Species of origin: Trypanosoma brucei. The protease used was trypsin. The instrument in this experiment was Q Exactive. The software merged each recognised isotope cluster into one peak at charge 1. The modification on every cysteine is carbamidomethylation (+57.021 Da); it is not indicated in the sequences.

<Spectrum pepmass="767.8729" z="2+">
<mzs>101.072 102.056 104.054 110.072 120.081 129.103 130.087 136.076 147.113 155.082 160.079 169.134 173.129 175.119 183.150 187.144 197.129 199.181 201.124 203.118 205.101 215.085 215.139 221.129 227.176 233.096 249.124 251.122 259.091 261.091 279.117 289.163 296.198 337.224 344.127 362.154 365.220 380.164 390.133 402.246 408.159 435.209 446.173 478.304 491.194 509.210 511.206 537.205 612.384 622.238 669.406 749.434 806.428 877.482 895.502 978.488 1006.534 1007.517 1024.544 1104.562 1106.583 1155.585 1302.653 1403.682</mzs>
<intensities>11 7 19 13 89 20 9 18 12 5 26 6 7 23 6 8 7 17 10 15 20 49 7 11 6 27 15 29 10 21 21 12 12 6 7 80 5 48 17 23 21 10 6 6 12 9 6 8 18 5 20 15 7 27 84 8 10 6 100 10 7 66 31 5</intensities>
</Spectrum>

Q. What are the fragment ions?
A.
y1	175.12
y2	289.16
y3	402.25
y5	612.38
y6	669.41
y8	895.50
y9	1024.54
y10	1155.59
y11	1302.65
b2	233.10
b3	380.16
b4	511.21
y7-NH3	749.43
y9-H2O	1006.53
y9-NH3	1007.52
b2-H2O	215.09
b3-H2O	362.15
b5-H2O	622.24
a2	205.10
internal-PG	155.08
internal-IL-CO	199.18
internal-TF-CO	221.13
internal-IL	227.18
internal-TF	249.12
internal-FM-CO	251.12
internal-EE	259.09
internal-ME	261.09
internal-FM	279.12
internal-PGPI	365.22
internal-MEE	390.13
internal-FME	408.16
internal-PGPIL	478.30
internal-TFME	509.21
internal-FMEE	537.21
immonium E	102.06
immonium M	104.05
immonium F	120.08

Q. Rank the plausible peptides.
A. MTFMEEPGPILNR
Estimated confidence: 99%

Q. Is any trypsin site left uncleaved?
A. There are none.

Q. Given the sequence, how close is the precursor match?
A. From the calculated m/z, 767.8733, an error of -0.5 ppm follows.